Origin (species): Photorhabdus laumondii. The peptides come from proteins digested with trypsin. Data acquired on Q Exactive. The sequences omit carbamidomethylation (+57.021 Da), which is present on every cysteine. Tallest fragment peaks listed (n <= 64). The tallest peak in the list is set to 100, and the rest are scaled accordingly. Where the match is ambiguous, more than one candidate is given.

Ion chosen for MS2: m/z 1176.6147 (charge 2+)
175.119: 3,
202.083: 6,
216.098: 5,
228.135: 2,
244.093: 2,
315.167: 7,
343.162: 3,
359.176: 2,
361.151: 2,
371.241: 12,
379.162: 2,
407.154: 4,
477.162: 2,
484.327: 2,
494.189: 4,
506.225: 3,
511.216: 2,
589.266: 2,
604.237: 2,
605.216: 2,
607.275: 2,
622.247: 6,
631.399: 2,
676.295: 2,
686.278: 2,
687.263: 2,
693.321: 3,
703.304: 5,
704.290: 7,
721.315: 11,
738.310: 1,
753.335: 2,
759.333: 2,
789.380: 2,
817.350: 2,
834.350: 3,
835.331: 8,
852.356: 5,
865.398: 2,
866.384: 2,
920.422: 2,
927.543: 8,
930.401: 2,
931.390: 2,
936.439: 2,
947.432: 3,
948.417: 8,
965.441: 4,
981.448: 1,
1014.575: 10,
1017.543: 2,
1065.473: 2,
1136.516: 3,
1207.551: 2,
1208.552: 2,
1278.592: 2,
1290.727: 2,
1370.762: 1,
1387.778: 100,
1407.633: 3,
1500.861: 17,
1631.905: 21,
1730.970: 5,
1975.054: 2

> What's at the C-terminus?
Arginine, written R.

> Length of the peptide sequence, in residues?
20 residues long.

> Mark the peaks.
[(175.12, "y1+"), (371.24, "y3+"), (484.33, "y4+"), (631.40, "y5+"), (927.54, "y8+"), (1014.58, "y9+"), (1290.73, "y11+"), (1387.78, "y12+"), (1500.86, "y13+"), (1631.91, "y14+"), (1730.97, "y15+"), (216.10, "b2+"), (379.16, "b3+"), (494.19, "b4+"), (622.25, "b5+"), (721.32, "b6+"), (852.36, "b7+"), (965.44, "b8+"), (1370.76, "y12-NH3+"), (361.15, "b3-H2O+"), (477.16, "b4-NH3+"), (604.24, "b5-H2O+"), (605.22, "b5-NH3+"), (703.30, "b6-H2O+"), (704.29, "b6-NH3+"), (834.35, "b7-H2O+"), (835.33, "b7-NH3+"), (947.43, "b8-H2O+"), (948.42, "b8-NH3+"), (693.32, "a6+"), (228.14, "int QV"), (244.09, "int DQ"), (343.16, "int DQV"), (359.18, "int QVM"), (407.15, "int YDQ"), (506.23, "int YDQV")]

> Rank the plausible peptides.
NTYDQVMLPIYSPAQFIPVR, very likely, 90%

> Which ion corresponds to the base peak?
The signal at m/z 1387.778 is annotated y12+: the last 12 residues (PIYSPAQFIPVR), charge 1+.

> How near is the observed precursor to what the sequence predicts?
Expected m/z 1176.6065; deviation +7.0 ppm.

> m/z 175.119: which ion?
What appears at m/z 175.119 is y1+, namely the last residue (R), charge 1+.

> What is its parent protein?
Acetylornithine/succinyldiaminopimelate aminotransferase (argD, Q7N9E5), residues 10 to 29.